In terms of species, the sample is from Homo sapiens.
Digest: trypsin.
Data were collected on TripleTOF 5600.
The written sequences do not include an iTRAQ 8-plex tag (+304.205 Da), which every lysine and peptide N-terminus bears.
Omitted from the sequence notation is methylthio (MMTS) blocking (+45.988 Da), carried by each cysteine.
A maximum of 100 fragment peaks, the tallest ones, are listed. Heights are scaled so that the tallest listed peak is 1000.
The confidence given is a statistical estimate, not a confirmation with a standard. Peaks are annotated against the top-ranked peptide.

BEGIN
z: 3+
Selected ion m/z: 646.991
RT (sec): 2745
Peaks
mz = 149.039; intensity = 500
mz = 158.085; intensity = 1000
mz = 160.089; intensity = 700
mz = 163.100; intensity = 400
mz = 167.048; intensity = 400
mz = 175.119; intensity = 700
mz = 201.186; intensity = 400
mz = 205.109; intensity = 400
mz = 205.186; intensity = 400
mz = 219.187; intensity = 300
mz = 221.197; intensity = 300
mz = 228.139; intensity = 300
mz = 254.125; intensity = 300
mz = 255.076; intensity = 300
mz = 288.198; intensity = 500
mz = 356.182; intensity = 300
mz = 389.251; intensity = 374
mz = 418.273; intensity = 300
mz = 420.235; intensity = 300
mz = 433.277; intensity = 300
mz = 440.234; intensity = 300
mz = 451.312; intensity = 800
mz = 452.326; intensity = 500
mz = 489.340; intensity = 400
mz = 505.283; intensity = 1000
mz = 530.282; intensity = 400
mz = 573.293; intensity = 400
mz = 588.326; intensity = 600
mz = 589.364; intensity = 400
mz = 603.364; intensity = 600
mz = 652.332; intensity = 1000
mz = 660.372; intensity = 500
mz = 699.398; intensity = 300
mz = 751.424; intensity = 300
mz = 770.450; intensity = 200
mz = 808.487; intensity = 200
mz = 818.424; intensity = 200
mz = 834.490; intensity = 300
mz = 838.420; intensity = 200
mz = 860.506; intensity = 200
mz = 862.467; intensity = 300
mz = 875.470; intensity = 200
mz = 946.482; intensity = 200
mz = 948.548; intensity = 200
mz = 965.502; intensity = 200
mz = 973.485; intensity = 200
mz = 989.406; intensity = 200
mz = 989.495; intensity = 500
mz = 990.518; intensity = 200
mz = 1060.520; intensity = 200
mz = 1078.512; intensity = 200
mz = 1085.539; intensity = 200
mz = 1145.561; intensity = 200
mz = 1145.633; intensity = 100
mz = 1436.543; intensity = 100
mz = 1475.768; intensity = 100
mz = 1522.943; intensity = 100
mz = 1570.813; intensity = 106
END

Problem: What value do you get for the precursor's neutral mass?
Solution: In daltons, 1937.951, from (m/z − 1.00728) × 3.

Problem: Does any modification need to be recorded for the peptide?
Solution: Yes. Mods: oxidation on M3.

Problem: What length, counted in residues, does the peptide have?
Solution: 15 residues long.

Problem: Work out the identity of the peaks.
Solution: 175.119 is y1 +R, 389.251 is y3 +IT, 660.372 is y6 +AAE, 989.495 is y9 +EEA, 1060.520 is y10 +A, 505.283 is b2 +EA, 652.332 is b3 +M(ox), 588.326 is b3-CH4SO

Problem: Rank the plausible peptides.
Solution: EAM(ox)VQAEEAAAEITR, fairly high

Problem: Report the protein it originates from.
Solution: Nucleolar protein 56 (NOP56, O00567), residues 423 to 437.

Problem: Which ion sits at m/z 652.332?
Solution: m/z 652.332 = b3; the first 3 residues (EAM), charge 1+.

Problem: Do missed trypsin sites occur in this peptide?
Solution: Zero.